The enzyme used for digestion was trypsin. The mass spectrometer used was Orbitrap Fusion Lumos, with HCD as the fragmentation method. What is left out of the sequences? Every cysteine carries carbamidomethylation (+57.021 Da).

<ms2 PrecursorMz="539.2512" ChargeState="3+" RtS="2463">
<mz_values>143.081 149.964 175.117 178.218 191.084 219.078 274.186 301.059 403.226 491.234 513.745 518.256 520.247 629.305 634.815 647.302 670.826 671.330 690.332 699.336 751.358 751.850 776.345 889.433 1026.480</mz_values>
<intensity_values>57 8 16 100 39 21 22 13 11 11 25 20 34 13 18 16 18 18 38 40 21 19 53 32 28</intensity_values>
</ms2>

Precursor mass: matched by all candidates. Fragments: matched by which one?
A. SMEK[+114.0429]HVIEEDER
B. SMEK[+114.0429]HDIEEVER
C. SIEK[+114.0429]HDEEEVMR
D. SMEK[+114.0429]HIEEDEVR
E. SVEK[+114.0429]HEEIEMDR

(D)
The b and y ions that match come to 7 for A, 8 for B, 1 for C, 12 for D and 1 for E.

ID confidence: 99%
Peak identities: y1 175.12 | a2 191.08 | b2 219.08 | y2 274.19 | y3 403.23 | y8 2+ 513.75 | y4 518.26 | y9 2+ 634.82 | y5 647.30 | y10-H2O 2+ 690.33 | y10 2+ 699.34 | y6 776.35 | y7 889.43 | y8 1026.48